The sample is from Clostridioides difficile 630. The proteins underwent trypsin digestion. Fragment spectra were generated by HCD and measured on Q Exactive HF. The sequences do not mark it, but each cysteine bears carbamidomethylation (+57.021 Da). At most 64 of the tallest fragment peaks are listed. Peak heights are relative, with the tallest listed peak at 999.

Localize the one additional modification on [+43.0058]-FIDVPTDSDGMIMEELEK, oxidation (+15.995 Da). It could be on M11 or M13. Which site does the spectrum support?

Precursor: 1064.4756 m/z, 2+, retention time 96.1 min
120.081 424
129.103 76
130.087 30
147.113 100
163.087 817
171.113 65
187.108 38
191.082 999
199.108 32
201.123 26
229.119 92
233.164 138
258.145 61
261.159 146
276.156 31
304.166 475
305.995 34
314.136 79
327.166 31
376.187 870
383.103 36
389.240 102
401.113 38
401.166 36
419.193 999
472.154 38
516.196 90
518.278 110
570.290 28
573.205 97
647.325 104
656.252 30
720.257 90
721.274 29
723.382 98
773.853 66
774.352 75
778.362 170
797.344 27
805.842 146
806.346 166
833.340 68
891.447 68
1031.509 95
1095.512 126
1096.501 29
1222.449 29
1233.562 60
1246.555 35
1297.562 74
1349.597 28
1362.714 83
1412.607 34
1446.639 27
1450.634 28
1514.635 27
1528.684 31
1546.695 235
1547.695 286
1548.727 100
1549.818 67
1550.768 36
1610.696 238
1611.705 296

The modification is placed on M11, which gives [+43.0058]-FIDVPTDSDGM[+15.9949]IMEELEK. The ions y6 at 778.362 and y7 at 891.447 fit M11 and not M13.

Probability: 0.90
Explained peaks: 120.081: F immonium | 129.103: y1-H2O | 130.087: y1-NH3 | 147.113: y1 | 163.087: a1 | 171.113: PT-CO internal | 191.082: b1 | 199.108: PT internal | 201.123: ID-CO internal | 229.119: ID internal | 258.145: y2-H2O | 276.156: y2 | 304.166: b2 | 314.136: PTD internal | 389.240: y3 | 401.166: PTDS internal | 419.193: b3 | 516.196: PTDSD internal | 518.278: y4 | 647.325: y5 | 773.853: y14-CH4SO 2+ | 774.352: y14-CH4SO 2+ iso1 | 778.362: y6 | 797.344: y14-NH3 2+ | 805.842: y14 2+ | 806.346: y14 2+ iso1 | 891.447: y7 | 1031.509: y9-CH4SO | 1095.512: y9 | 1233.562: y11-CH4SO | 1297.562: y11 | 1412.607: y12 | 1546.695: y14-CH4SO | 1547.695: y14-CH4SO iso1 | 1610.696: b14 | 1611.705: b14 iso1